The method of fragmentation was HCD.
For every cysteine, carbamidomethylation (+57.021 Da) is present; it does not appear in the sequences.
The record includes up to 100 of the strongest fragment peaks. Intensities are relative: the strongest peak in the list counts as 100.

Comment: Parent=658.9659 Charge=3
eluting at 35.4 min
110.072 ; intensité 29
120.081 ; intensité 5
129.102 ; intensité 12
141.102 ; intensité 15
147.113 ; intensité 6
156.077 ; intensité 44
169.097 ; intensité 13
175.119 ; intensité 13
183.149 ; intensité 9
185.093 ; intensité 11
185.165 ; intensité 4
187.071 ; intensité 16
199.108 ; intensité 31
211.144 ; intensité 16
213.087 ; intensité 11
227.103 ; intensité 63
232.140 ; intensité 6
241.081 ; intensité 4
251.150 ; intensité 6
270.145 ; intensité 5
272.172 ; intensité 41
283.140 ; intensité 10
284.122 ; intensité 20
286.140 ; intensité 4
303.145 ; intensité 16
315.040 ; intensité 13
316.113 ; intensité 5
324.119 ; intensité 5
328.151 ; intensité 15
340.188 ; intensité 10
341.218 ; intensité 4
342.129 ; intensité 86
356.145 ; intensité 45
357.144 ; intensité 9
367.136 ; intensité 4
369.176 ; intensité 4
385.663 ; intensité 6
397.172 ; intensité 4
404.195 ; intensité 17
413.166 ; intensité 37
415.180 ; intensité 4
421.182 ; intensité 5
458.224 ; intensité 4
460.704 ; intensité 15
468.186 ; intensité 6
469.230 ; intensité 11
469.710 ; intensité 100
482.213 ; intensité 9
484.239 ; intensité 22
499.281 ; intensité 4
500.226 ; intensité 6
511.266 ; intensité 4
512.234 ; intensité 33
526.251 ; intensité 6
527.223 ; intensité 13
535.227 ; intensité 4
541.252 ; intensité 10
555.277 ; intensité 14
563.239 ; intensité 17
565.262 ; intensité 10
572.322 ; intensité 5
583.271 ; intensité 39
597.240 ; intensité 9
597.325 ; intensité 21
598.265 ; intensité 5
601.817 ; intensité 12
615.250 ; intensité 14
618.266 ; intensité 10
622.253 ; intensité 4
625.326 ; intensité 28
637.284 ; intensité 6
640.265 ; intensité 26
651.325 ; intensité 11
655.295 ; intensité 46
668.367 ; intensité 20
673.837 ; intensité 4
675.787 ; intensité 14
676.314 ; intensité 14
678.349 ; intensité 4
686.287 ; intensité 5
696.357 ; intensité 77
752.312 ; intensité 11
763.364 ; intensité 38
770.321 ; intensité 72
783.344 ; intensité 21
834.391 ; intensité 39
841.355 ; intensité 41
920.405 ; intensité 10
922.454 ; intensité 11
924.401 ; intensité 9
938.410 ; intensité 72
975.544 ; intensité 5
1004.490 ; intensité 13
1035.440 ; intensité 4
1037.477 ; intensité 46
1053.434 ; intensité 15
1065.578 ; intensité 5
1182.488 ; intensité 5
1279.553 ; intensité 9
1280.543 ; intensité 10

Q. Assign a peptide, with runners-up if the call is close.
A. LPEEGVAPQ(+0.98)DPADGGHTFH
P(correct): 99%
Lower-ranked matches: -

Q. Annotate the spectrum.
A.
y1 156.077
y2 303.145
y3 404.195
y4 541.252
y5 598.265
y6 655.295
y6(2+) 328.151
y7 770.321
y7(2+) 385.663
y8 841.355
y8(2+) 421.182
y9 938.410
y9(2+) 469.710
y10 1053.434
y10(2+) 527.223
y11 1182.488
y12(2+) 640.265
y13(2+) 675.787
b2 211.144
b3 340.188
b4 469.230
b5 526.251
b6 625.326
b7 696.357
b9 922.454
b10 1037.477
y6-H2O 637.284
y7-H2O 752.312
y9-H2O 920.405
y9-H2O(2+) 460.704
b7-H2O 678.349
a2 183.149
a6 597.325
int. AP-CO 141.102
int. AP 169.097
int. DP-CO 185.093
int. EG 187.071
int. PE-CO 199.108
int. DP 213.087
int. PE 227.103
int. DPA 284.122
int. EGV 286.140
int. EEG 316.113
int. PQ(+0.98)D 342.129
int. PEE 356.145
int. DGGH 367.136
int. PEEG 413.166
int. EEGV 415.180
int. PEEGV 512.234
int. PADGGH 535.227
int. PEEGVA 583.271
imm(H) 110.072
imm(F) 120.081

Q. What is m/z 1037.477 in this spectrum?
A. At m/z 1037.477 the ion is b10, which denotes the first 10 residues (LPEEGVAPQD), charge 1+.

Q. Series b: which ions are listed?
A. b2, b3, b4, b5, b6, b7, b9 and b10.

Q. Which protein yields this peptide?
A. Testis-specific Y-encoded-like protein 6 (TSPYL6, Q8N831), residues 54 to 72.

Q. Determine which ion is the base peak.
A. m/z 469.710 is due to y9(2+), that is, the last 9 residues (PADGGHTFH), charge 2+.